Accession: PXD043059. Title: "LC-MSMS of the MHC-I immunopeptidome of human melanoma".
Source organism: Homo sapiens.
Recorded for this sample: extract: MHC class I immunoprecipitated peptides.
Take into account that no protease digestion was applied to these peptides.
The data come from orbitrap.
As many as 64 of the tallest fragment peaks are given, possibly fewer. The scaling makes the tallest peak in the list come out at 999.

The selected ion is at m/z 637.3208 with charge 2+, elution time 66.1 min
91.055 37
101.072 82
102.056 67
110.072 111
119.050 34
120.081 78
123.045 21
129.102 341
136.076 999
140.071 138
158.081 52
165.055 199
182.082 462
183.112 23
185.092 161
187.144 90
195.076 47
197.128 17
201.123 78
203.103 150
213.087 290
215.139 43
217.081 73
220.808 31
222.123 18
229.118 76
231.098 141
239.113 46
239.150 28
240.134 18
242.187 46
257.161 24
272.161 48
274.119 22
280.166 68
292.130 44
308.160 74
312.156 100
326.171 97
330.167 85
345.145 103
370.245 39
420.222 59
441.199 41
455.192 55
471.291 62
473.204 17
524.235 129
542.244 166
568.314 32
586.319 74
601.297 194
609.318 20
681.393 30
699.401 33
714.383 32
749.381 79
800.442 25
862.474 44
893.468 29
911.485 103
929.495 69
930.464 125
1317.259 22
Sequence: ETLDTIKQYY
Certainty: near certain
Chemical formula: C58H88N12O20 | Monoisotopic mass: 1272.6238 Da | Precursor error: +2.6 ppm | Explained intensity: 66% | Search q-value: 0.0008 | Precursor neutral mass: 1272.627 Da
Annotation:
91.055 37 n/a
101.072 82 imm Q
102.056 67 a1
110.072 111 n/a
119.050 34 n/a
120.081 78 n/a
123.045 21 n/a
129.102 341 n/a
136.076 999 imm Y
140.071 138 n/a
158.081 52 n/a
165.055 199 n/a
182.082 462 y1
183.112 23 n/a
185.092 161 n/a
187.144 90 int. TL-CO
195.076 47 n/a
197.128 17 int. TL-H2O
201.123 78 int. LD-CO
203.103 150 a2
213.087 290 b2-H2O
215.139 43 int. TL
217.081 73 int. DT
220.808 31 n/a
222.123 18 n/a
229.118 76 int. LD
231.098 141 b2
239.113 46 n/a
239.150 28 n/a
240.134 18 n/a
242.187 46 int. IK
257.161 24 int. KQ
272.161 48 n/a
274.119 22 n/a
280.166 68 n/a
292.130 44 int. QY
308.160 74 n/a
312.156 100 int. TLD-H2O
326.171 97 b3-H2O
330.167 85 int. TLD
345.145 103 y2
370.245 39 int. IKQ
420.222 59 int. KQY
441.199 41 b4-H2O
455.192 55 y3-H2O
471.291 62 int. TIKQ
473.204 17 y3
524.235 129 n/a
542.244 166 b5-H2O
568.314 32 n/a
586.319 74 n/a
601.297 194 y4
609.318 20 n/a
681.393 30 n/a
699.401 33 n/a
714.383 32 y5
749.381 79 n/a
800.442 25 n/a
862.474 44 n/a
893.468 29 n/a
911.485 103 b8-H2O
929.495 69 b8
930.464 125 y7
1317.259 22 n/a